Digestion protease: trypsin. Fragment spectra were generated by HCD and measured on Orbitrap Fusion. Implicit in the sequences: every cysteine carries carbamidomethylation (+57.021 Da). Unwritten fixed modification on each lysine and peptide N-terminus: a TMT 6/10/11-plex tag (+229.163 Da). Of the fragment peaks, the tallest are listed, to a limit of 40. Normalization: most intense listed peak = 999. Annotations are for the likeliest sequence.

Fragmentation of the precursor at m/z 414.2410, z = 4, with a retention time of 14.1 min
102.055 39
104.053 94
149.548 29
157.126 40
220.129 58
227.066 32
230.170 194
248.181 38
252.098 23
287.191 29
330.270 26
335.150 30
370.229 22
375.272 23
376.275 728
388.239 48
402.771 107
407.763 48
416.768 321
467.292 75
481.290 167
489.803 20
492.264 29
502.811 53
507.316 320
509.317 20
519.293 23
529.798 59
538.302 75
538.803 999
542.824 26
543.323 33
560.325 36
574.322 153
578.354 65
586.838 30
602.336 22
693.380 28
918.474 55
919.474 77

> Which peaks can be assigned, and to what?
376.275 = y1 +K, 507.316 = y2 +M, 578.354 = y3 +A, 693.380 = y4 +D, 287.191 = b1 +G, 388.239 = b2 +T, 416.768 = b4++ +SK, 481.290 = b5++ +E, 538.803 = b6++ +D, 574.322 = b7++ +A, 370.229 = b2-H2O, 407.763 = b4-H2O++, 529.798 = b6-H2O++, 602.336 = internal-KED, 102.055 = immonium E, 104.053 = immonium M, 230.170 = intact tag

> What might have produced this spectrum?
GTSKEDAMK
Confidence in the match: confident, 99%